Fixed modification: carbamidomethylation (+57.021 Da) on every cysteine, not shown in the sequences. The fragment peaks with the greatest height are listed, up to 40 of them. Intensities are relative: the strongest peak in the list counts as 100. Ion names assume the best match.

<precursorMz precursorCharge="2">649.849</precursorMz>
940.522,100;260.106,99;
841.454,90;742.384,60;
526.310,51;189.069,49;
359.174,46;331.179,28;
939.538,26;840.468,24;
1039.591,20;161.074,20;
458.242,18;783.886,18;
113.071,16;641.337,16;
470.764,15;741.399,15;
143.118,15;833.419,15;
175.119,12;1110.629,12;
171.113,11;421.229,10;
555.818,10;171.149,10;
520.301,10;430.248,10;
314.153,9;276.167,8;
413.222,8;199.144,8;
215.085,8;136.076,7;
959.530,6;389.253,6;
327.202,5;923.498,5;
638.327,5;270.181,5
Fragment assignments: y1 175.119, y2 276.167, y3 389.253, y4 526.310, y5 641.337, y6 742.384, y7 841.454, y7++ 421.229, y8 940.522, y8++ 470.764, y9 1039.591, y9++ 520.301, y10 1110.629, y10++ 555.818, b2 189.069, b3 260.106, b4 359.174, b5 458.242, y8-NH3 923.498, a2 161.074, a4 331.179, a5 430.248, internal-AV-CO 143.118, internal-AV 171.113, internal-VV-CO 171.149, internal-VV 199.144, internal-AVV 270.181
Interpretation: GMAVVVTN[Deamidated]HITR, 99%
Molecular formula: C55H95N17O17S
Bonds covered: 10 of 11
Protein match: DNA repair protein RAD51 homolog 4 (RAD51D, O75771)
Taxon: Homo sapiens
Observed mass: 1297.683 Da

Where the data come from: This one is from Homo sapiens. The technique used to fragment the peptides was HCD.